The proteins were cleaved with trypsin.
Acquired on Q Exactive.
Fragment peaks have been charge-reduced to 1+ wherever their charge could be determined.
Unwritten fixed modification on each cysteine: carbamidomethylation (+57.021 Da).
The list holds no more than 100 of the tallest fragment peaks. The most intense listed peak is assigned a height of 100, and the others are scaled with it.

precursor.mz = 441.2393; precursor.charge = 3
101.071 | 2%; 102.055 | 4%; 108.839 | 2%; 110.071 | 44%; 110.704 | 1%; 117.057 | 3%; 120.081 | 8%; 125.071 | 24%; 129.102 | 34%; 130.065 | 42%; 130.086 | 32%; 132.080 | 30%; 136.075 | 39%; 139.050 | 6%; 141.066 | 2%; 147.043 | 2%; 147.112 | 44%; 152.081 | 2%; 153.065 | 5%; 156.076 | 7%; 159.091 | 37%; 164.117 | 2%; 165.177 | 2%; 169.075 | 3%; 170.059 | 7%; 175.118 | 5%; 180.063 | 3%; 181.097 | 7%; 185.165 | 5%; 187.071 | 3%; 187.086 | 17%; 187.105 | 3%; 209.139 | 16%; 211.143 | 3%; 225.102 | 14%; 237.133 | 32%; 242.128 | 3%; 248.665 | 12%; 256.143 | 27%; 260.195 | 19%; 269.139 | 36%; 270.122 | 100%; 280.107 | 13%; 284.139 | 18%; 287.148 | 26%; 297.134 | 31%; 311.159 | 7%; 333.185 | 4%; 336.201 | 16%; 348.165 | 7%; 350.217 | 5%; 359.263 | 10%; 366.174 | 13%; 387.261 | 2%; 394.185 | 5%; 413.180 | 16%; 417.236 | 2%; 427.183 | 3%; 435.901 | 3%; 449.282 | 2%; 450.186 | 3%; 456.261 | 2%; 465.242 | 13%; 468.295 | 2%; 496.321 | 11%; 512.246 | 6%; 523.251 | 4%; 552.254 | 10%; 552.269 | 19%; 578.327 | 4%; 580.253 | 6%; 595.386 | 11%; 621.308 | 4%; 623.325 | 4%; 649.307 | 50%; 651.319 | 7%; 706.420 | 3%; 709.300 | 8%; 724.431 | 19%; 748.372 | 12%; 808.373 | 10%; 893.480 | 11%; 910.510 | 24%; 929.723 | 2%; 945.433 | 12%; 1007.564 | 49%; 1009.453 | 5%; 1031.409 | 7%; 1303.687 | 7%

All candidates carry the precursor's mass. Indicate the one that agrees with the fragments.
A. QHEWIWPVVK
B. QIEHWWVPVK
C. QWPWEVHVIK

C, peptide QWPWEVHVIK. Matched fragment ions of the b and y series: 1 for A, 1 for B and 9 for C.

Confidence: almost certain, 99%
Marked peaks: 649.307 internal PWEVH, 1007.564 y8, 147.112 y1, 110.071 immonium H, 159.091 immonium W, 129.102 y1-H2O, 130.086 y1-NH3, 297.134 b2-H2O, 287.148 a2, 910.510 y7, 724.431 y6, 260.195 y2, 413.180 internal PWE, 336.201 internal VHV, 366.174 internal EVH, 465.242 internal EVHV, 248.665 y4++, 945.433 b7-H2O, 748.372 internal PWEVHV, 496.321 y4, 595.386 y5, 893.480 y7-NH3, 552.254 internal WEVH, 359.263 y3, 808.373 b6-H2O, 709.300 b5-H2O, 348.165 internal EVH-H2O, 512.246 internal PWEV, 394.185 b3-H2O, 350.217 internal HVI, 102.055 immonium E, 706.420 y6-H2O, 449.282 internal VHVI, 101.071 a1